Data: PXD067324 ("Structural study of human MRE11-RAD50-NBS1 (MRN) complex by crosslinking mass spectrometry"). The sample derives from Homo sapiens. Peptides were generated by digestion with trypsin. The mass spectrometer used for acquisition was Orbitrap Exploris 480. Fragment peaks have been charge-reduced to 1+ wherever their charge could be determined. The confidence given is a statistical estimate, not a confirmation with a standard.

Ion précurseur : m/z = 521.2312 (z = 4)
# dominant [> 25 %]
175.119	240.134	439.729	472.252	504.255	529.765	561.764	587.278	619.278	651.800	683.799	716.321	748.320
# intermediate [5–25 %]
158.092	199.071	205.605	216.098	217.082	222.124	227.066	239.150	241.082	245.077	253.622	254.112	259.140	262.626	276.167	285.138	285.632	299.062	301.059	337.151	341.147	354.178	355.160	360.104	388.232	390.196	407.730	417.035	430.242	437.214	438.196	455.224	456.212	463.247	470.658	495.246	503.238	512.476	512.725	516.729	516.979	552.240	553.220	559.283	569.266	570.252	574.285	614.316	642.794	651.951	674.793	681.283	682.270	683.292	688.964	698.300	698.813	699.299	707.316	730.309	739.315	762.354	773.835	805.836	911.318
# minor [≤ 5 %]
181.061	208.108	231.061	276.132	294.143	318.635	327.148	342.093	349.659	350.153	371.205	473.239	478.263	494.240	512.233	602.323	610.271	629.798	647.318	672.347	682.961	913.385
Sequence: QKNTN[Deamidated]EEDDEVREAM[Oxidation]TR, 0.90; else QKN[Deamidated]TNEEDDEVREAM[Oxidation]TR, 0.05
These differ only in where the modification sits.
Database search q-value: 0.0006; Source protein: Double-strand break repair protein MRE11 (MRE11, P49959); Position in protein: 509-525; Taxon: Homo sapiens; Precursor neutral mass: 2080.896 Da; Order not fixed by the main ion series: R12-E13, A14-M15
Peak labels (first sequence): 175.119 y1; 276.167 y2; 494.240 y4; 390.196 y6(2+); 439.729 y7(2+); 504.255 y8(2+); 561.764 y9(2+); 619.278 y10(2+); 683.799 y11(2+); 748.320 y12(2+); 805.836 y13(2+); 913.385 y15(2+); 651.951 y16(3+); 371.205 b3; 472.252 b4; 587.278 b5; 294.143 b5(2+); 716.321 b6; 158.092 y1-17; 259.140 y2-17; 430.242 y4-64; 762.354 y6-17; 407.730 y7-64(2+); 495.246 y8-18(2+); 529.765 y9-64(2+); 610.271 y10-18(2+); 651.800 y11-64(2+); 674.793 y11-18(2+); 739.315 y12-18(2+); 773.835 y13-64(2+); 239.150 b2-18; 240.134 b2-17; 354.178 b3-17; 455.224 b4-17; 569.266 b5-18; 570.252 b5-17; 285.138 b5-18(2+); 285.632 b5-17(2+); 699.299 b6-17; 349.659 b6-18(2+); 350.153 b6-17(2+); 559.283 a5; 516.729 parent-18(4+); 516.979 parent-17(4+); 199.071 int TN[Deamidated]-18; 216.098 int NT; 217.082 int TN[Deamidated]; 227.066 int N[Deamidated]E-18; 231.061 int DD; 245.077 int N[Deamidated]E; 342.093 int EDD-18; 360.104 int EDD